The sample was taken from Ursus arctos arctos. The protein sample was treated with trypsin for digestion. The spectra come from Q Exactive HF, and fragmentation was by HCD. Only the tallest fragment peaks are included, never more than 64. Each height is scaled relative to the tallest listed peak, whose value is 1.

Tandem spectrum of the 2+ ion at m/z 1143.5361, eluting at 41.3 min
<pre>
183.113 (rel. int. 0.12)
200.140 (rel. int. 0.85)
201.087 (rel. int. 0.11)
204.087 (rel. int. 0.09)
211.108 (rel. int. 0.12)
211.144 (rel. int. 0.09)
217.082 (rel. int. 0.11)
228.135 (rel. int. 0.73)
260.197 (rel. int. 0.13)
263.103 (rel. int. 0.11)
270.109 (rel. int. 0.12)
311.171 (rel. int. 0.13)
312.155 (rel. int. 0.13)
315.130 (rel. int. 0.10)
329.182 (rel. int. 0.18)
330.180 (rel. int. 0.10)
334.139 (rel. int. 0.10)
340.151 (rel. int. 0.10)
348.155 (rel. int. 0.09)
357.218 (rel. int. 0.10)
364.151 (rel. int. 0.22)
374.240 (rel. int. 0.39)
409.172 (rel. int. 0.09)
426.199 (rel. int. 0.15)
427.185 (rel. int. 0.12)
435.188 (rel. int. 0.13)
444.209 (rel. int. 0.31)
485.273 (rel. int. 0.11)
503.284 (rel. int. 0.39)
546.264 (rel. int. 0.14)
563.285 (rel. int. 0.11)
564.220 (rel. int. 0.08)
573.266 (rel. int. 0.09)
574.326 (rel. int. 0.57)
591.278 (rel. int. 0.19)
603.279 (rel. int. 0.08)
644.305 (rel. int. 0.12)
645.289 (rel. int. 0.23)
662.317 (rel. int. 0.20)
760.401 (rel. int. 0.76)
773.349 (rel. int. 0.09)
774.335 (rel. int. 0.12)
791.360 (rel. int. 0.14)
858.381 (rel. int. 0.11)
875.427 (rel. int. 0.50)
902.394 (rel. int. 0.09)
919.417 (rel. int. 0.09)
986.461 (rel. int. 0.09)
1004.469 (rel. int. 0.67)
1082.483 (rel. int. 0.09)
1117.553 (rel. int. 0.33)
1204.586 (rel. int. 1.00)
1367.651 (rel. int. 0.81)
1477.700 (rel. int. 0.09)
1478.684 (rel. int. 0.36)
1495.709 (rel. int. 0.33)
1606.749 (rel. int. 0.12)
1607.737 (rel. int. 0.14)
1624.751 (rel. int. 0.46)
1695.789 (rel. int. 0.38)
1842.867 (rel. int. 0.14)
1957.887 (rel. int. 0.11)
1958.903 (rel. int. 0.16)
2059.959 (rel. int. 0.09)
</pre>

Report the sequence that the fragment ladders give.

Given a precursor m/z of 1143.5361 and a charge of 2+, the neutral mass equals 2285.058 Da.

y ions in order from the C-terminus, measured from water plus a proton (19.018):
y2 260.197: +241.179 = maybe K + L/I; order not shown
y3 374.240: +114.043 = N
y4 503.284: +129.044 = E
y5 574.326: +71.042 = A
y6 760.401: +186.075 = W
y7 875.427: +115.026 = D
y8 1004.469: +129.042 = E
y9 1117.553: +113.084 = L/I
y10 1204.586: +87.033 = S
y11 1367.651: +163.065 = Y
y12 1495.709: +128.058 = Q
y13 1624.751: +129.042 = E
y14 1695.789: +71.038 = A
y15 1842.867: +147.078 = F
y16 1957.887: +115.020 = D
Remaining mass between the last y ion and MH+: 328.18 = a gap (residues unknown)

From the N-terminus, the b series, with one proton (1.007) as its origin:
b2 228.135: +227.128 = maybe A + R, or L/I + N, or Q + V; order not shown
b3 329.182: +101.047 = T
b4 444.209: +115.027 = D
b5 591.278: +147.069 = F
b6 662.317: +71.039 = A
b7 791.360: +129.043 = E
b8 919.417: +128.057 = Q
b9 1082.483: +163.066 = Y

These singly charged ions give only part of the sequence: [227.128 Da]TDFAEQYSLEDWAEN[241.179 Da]. Read L as L or I.

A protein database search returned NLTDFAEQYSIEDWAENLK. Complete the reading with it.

The gap of 227.128 is NL, calculated 227.127.
The gap of 241.179 is LK, calculated 241.179.
Its calculated mass is 2285.049 Da, and the precursor gives 2285.058.

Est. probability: 99%
Peak identities: 1204.59 = y10, 200.14 = a2, 1367.65 = y11, 760.40 = y6, 228.14 = b2, 1004.47 = y8, 574.33 = y5, 875.43 = y7, 1624.75 = y13, 374.24 = y3, 503.28 = y4, 1695.79 = y14, 1478.68 = y12-NH3, 1495.71 = y12, 1117.55 = y9, 444.21 = b4, 645.29 = b6-NH3, 364.15 = TDF internal, 662.32 = b6, 591.28 = b5, 329.18 = b3, 1958.90 = y16 13C, 426.20 = b4-H2O, 1607.74 = y13-NH3, 791.36 = b7, 1842.87 = y15, 311.17 = b3-H2O, 312.16 = b3-NH3, 435.19 = TDFA internal, 260.20 = y2, 774.34 = b7-NH3, 1606.75 = y13-H2O, 427.19 = b4-NH3, 644.31 = b6-H2O, 211.11 = b2-NH3, 563.29 = a5, 1957.89 = y16, 217.08 = TD internal, 201.09 = AE internal, 263.10 = DF internal, 485.27 = y4-H2O, 334.14 = DFA internal, 315.13 = AEN internal, 573.27 = b5-H2O, 919.42 = b8, 986.46 = y8-H2O, 902.39 = b8-NH3, 773.35 = b7-H2O, 1477.70 = y12-H2O, 1082.48 = b9, 348.16 = FAE internal